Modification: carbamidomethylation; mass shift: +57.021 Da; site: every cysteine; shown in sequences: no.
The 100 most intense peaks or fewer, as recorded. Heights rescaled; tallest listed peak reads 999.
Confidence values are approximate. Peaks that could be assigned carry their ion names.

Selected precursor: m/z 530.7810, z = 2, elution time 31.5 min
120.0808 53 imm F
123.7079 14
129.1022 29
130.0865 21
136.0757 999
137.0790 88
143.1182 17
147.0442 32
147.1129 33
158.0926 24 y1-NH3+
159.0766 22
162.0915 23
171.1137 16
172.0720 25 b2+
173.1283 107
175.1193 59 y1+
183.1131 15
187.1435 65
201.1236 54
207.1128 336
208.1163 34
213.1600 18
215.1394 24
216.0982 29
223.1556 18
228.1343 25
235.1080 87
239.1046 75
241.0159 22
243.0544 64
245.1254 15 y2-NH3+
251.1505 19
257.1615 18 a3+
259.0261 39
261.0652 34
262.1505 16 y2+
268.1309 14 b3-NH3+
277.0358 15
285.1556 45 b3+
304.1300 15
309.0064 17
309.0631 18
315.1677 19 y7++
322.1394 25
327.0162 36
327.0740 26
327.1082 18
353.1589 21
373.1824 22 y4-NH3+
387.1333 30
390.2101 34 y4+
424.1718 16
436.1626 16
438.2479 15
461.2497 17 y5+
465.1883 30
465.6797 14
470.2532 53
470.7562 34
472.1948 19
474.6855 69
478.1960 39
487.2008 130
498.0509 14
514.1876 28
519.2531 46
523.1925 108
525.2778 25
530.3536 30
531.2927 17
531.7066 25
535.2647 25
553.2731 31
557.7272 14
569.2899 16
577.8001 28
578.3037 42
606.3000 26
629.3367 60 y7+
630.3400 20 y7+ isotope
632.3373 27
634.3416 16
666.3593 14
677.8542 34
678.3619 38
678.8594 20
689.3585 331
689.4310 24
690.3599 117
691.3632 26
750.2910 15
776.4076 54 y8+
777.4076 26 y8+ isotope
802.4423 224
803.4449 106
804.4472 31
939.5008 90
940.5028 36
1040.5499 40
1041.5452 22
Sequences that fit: {"NGIFPAAAGSR": "90%"}
Share of listed intensity explained: 10%; Backbone bonds with an ion: 7 of 10; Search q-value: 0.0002; Protein's organism: Homo sapiens; Observed mass: 1059.547 Da; Order not fixed by the main ion series: N1-G2, P5-A6, A8-G9

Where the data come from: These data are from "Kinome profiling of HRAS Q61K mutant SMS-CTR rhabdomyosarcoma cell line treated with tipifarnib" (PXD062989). organism=Homo sapiens. Study of adaptive kinome responses to the farnesyltransferase inhibitor tipifarnib in an HRAS Q61K mutant fusion-negative rhabdomyosarcoma cell line. Cells were exposed to 100 nM tipifarnib for 24 or 48 hours, and active kinases were captured by multiplexed kinase inhibitor beads for LC-MS profiling. Digestion of the proteins employed trypsin. Instrument = Q Exactive HF; fragmentation = HCD.